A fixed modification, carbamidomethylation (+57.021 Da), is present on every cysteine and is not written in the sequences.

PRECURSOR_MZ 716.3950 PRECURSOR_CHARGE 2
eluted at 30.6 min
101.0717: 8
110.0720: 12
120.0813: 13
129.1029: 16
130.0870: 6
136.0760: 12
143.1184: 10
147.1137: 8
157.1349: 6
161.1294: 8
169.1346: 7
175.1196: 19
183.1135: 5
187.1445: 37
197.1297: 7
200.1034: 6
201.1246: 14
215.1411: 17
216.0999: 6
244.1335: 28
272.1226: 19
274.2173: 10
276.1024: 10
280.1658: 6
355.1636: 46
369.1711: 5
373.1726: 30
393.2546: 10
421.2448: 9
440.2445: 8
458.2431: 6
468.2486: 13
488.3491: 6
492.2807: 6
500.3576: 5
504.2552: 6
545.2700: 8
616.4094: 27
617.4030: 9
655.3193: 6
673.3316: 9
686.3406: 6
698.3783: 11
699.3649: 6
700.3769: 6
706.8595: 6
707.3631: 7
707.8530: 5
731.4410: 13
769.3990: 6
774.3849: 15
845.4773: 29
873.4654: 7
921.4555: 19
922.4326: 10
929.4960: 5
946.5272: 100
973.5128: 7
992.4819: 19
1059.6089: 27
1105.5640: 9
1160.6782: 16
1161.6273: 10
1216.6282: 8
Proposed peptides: unidentified
Observed mass: 1430.775 Da

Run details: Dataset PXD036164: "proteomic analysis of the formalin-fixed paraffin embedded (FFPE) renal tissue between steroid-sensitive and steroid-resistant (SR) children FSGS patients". Species of origin: Homo sapiens. Recorded for this sample: material: kidney biopsy, formalin-fixed paraffin-embedded; clinical group: focal segmental glomerulosclerosis (children). Digestion of the proteins employed trypsin. Fragmentation was carried out by HCD, with Q Exactive HF as the instrument.